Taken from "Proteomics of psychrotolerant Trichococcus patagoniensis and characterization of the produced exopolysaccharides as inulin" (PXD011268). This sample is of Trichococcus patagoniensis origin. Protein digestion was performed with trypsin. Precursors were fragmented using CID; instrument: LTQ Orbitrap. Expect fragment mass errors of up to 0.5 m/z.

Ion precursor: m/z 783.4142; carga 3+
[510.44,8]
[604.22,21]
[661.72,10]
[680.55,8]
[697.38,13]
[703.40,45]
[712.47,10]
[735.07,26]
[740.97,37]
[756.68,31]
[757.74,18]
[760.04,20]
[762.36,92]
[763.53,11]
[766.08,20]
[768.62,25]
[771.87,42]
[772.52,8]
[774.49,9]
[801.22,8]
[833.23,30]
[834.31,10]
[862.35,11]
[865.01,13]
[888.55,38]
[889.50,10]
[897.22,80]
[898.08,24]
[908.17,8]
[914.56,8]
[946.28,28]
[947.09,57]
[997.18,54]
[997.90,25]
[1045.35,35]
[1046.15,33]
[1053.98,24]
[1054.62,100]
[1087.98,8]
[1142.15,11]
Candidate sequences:
1. AGINTVQELTDKSEAEM[Oxidation]IKVR - very strong
Chemical formula: C98H170N28O36S; Theoretical neutral mass: 2347.2053 Da; Precursor error: +6.6 ppm; Backbone bonds with an ion: 10 of 20; Source protein: DNA-directed RNA polymerase subunit alpha (rpoA, A0A2T5IP77); Position in protein: 269-289; Taxon: Trichococcus patagoniensis; Observed mass: 2347.221 Da; Order taken from the database: A1-G2, T5-V6, L9-T10, K12-E14, A15-V20
Annotated peaks:
897.22	y15²⁺
997.18	y17²⁺
740.97	y19³⁺
833.23	y14²⁺
768.62	y13²⁺
1053.98	y18²⁺
604.22	y10²⁺
862.35	y7
661.72	y11²⁺
774.49	y6-NH3
1087.98	b20²⁺